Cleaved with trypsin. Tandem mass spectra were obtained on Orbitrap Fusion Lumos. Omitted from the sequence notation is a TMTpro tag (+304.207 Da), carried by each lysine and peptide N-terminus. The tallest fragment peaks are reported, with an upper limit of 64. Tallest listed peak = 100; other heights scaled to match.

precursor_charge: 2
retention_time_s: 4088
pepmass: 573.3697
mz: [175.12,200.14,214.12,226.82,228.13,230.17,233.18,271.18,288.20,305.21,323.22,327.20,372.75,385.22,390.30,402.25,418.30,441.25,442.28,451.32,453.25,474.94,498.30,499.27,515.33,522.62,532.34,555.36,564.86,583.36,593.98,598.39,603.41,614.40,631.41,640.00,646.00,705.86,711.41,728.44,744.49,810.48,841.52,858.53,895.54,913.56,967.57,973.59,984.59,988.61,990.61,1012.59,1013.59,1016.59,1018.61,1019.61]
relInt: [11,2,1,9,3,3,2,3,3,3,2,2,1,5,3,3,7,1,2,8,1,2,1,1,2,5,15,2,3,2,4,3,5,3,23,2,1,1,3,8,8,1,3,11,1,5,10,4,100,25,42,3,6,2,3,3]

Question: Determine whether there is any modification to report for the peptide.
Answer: None to report.

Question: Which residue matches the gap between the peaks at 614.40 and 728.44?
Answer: Here the gap is 114.04, a match for asparagine (N) with its residue mass of 114.04.

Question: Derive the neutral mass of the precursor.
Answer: A neutral mass of 1144.725 Da follows from (m/z − 1.00728) × 2.

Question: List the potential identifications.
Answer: LNVINIR (99%)

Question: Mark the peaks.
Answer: 175.12 y1, 271.18 y2-NH3, 288.20 y2, 305.21 tag ion, 327.20 int NVI, 385.22 y3-NH3, 390.30 a1, 402.25 y3, 418.30 b1, 441.25 int NVIN, 498.30 y4-NH3, 515.33 y4, 532.34 b2, 564.86 precursor-NH3++, 603.41 a3, 614.40 y5, 631.41 b3, 711.41 y6-NH3, 728.44 y6, 744.49 b4, 858.53 b5

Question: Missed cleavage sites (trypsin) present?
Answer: No, none.